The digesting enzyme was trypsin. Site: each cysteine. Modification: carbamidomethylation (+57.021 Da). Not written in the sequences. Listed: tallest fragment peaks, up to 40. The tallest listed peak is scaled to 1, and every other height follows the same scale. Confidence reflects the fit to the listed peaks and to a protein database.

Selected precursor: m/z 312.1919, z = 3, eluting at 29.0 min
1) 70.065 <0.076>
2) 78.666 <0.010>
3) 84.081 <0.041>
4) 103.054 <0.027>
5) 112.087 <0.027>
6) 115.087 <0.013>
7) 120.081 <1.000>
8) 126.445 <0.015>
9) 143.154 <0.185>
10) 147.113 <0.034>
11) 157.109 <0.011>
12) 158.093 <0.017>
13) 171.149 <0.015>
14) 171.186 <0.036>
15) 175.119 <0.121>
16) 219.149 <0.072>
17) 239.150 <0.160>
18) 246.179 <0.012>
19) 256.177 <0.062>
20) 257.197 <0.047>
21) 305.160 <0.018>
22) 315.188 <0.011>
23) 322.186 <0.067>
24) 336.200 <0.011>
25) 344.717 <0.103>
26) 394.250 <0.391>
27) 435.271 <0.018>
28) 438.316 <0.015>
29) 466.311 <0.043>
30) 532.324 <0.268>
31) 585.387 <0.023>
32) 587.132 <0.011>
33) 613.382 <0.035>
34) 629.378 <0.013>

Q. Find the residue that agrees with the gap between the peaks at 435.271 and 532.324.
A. For a gap of 97.053, the match is proline (P), with residue mass 97.053.

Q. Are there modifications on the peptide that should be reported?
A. Negative.

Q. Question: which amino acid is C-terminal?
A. That is arginine (R).

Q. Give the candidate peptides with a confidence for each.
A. FVRPLFR [high]

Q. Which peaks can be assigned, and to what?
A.
120.081 → Imm-F
394.250 → y6²⁺
532.324 → y4
175.119 → y1
344.717 → y5²⁺
70.065 → Imm-P
219.149 → a2
322.186 → y2
256.177 → internal-VR
466.311 → internal-VRPL
613.382 → b5
112.087 → Imm-R-NH3
585.387 → a5
305.160 → y2-NH3
435.271 → y3
158.093 → y1-NH3
336.200 → y5-NH3²⁺
157.109 → y1-H2O

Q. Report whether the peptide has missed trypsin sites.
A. No missed sites.

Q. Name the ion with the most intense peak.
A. The peak at m/z 120.081 comes from Imm-F, that is, the immonium ion of phenylalanine.

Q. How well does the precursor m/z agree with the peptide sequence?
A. Calculated m/z: 312.1922; error: -1.1 ppm.

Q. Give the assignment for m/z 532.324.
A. m/z 532.324 is assigned as y4, that is, the last 4 residues (PLFR), charge 1+.